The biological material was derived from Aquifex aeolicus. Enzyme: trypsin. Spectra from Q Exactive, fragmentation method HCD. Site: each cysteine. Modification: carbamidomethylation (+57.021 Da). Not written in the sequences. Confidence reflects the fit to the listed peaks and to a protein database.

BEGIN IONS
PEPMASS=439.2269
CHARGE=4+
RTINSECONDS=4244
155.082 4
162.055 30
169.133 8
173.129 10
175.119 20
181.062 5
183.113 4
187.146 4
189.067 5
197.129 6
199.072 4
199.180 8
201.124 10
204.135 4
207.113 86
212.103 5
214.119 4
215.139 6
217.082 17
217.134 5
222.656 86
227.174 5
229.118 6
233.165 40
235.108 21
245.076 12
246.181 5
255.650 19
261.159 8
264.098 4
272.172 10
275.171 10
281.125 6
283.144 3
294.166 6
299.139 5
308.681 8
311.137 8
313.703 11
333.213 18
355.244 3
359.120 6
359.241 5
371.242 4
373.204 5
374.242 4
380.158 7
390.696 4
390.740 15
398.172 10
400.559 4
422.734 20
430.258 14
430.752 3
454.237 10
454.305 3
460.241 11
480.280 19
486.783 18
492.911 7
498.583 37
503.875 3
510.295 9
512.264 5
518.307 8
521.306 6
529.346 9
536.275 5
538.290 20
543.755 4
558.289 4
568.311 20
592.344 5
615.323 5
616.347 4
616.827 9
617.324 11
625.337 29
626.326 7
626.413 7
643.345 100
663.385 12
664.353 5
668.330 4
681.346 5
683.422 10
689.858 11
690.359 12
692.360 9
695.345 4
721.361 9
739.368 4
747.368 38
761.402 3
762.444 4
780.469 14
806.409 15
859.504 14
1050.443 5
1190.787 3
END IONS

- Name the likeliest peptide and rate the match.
  FIDENYKVEGDLRR [0.99]

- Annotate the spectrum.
  175.119,y1
222.656,y3^2
233.165,a2
261.159,b2
308.681,y5^2
359.120,DEN internal
373.204,y6^2
422.734,y7^2
460.241,y11^3
486.783,y8^2
498.583,y12^3
536.275,y13^3
568.311,y9^2
616.347,y5
616.827,y10-NH3^2
617.324,y10-NH3^2 isotope
625.337,y10^2
681.346,y11-NH3^2
689.858,y11^2
690.359,y11^2 isotope
747.368,y12^2
Probably mixed in: RHPFPGPGLAIR (3+), giving b2 294.166, y3 359.241, y5 529.346, b4 538.290, y7 683.422, b6 692.360, y8 780.469